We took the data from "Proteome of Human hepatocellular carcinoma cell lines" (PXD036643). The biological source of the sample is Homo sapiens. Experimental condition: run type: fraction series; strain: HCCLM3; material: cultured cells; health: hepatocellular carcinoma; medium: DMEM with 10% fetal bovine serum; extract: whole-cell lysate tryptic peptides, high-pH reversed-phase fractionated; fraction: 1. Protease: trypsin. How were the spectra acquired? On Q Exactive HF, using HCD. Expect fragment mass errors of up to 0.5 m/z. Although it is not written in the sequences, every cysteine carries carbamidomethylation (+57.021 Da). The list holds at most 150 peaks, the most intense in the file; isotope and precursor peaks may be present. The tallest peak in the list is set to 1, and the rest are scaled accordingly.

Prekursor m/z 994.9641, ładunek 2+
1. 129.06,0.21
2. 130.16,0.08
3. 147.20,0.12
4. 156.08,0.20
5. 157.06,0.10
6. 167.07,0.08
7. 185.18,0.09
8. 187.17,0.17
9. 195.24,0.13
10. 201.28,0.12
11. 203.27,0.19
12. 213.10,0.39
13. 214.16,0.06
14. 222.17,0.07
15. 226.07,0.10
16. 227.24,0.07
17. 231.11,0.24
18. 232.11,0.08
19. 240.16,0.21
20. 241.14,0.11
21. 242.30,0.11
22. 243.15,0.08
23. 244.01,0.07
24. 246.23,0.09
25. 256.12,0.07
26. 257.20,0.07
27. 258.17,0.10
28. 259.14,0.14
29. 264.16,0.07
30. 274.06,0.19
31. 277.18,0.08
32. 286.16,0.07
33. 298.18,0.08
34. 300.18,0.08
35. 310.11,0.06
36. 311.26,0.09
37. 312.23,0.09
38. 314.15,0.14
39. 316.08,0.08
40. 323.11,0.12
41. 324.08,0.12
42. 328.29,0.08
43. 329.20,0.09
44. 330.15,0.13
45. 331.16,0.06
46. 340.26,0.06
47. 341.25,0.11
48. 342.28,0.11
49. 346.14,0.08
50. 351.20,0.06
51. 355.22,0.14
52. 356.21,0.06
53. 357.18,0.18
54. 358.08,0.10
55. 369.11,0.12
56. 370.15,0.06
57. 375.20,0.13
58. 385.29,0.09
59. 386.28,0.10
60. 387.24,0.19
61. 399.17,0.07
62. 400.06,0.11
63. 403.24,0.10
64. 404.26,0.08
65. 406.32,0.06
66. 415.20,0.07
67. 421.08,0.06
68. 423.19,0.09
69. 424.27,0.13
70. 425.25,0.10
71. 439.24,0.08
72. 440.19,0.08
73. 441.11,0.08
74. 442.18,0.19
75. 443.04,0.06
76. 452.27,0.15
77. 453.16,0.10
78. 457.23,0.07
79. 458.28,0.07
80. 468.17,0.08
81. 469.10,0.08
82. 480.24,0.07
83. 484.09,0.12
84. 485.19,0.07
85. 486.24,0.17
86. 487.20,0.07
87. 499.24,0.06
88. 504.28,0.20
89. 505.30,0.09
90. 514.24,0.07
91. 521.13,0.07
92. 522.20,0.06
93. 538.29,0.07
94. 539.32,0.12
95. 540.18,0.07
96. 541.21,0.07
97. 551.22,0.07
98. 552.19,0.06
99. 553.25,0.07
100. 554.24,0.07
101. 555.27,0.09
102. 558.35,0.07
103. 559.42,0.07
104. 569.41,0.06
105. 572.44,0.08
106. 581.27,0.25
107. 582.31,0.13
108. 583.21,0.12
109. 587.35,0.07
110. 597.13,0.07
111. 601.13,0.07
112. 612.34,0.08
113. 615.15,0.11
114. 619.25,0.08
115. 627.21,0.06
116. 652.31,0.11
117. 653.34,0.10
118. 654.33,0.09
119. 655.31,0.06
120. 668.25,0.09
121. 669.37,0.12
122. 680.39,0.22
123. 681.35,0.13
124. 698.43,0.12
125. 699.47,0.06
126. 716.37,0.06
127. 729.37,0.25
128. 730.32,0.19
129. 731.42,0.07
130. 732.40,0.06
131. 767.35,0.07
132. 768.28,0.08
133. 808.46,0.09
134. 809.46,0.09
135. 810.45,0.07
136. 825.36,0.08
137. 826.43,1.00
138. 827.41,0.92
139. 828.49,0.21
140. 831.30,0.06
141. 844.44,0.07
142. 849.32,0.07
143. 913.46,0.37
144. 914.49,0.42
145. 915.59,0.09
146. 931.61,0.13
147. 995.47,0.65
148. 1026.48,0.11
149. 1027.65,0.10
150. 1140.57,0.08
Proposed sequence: TESGEETDLISPPQEEVK selected as M+1 - low, 50%; or TESGEETDLISPPQ[Deamidated]EEVK - very low, 10%
Observed mass: 1987.914 Da (M+1 peak)
Interpreted peaks (top candidate):
147.20 → y1
246.23 → y2
729.37 → y6
826.43 → y7
913.46 → y8
1026.48 → y9
231.11 → b2
849.32 → b8
129.06 → y1-H2O
808.46 → y7-H2O
213.10 → b2-H2O
300.18 → b3-H2O
615.15 → b6-H2O
716.37 → b7-H2O
831.30 → b8-H2O
357.18 → b4-H2O or y3-H2O
375.20 → b4 or y3
486.24 → y4-H2O or b5-H2O
504.28 → y4 or b5